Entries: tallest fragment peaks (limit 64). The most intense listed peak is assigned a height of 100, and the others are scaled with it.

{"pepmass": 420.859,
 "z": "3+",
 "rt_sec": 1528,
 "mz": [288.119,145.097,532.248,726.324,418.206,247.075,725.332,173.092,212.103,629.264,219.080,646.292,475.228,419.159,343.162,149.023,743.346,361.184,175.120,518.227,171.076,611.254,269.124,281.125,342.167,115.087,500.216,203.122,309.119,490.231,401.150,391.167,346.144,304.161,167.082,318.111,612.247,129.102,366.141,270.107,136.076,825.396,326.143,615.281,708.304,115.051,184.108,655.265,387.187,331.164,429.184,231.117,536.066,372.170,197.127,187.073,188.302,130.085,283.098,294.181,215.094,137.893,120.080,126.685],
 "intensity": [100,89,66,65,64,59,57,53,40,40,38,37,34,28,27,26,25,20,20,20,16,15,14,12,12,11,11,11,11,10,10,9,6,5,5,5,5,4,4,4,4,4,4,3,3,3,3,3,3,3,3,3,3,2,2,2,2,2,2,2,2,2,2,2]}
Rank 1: TADMVPNGGGGER - confident
Chemical formula: C49H81N17O20S
Share of listed intensity explained: 84%
Protein's organism: Homo sapiens
Neutral mass: 1259.555 Da
Order not shown by the fragments: T1-A2
Labelled peaks:
| m/z | ion |
|---|---|
| 175.120 | y1 |
| 304.161 | y2 |
| 361.184 | y3 |
| 418.206 | y4 |
| 475.228 | y5 |
| 532.248 | y6 |
| 646.292 | y7 |
| 743.346 | y8 |
| 372.170 | y8^2 |
| 173.092 | b2 |
| 288.119 | b3 |
| 419.159 | b4 |
| 518.227 | b5 |
| 615.281 | b6 |
| 629.264 | y7-17 |
| 725.332 | y8-18 |
| 726.324 | y8-17 |
| 825.396 | y9-17 |
| 270.107 | b3-18 |
| 401.150 | b4-18 |
| 500.216 | b5-18 |
| 145.097 | a2 |
| 391.167 | a4 |
| 490.231 | a5 |
| 115.051 | int. GG |
| 184.108 | int. PN-28 |
| 187.073 | int. AD |
| 197.127 | int. VP |
| 203.122 | int. MV-28 |
| 212.103 | int. PN |
| 219.080 | int. DM-28 |
| 231.117 | int. MV |
| 247.075 | int. DM |
| 269.124 | int. PNG |
| 318.111 | int. ADM |
| 326.143 | int. PNGG |
| 346.144 | int. DMV |

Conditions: Taxonomy: Homo sapiens. For digestion, trypsin was used. Ion dissociation was performed by HCD.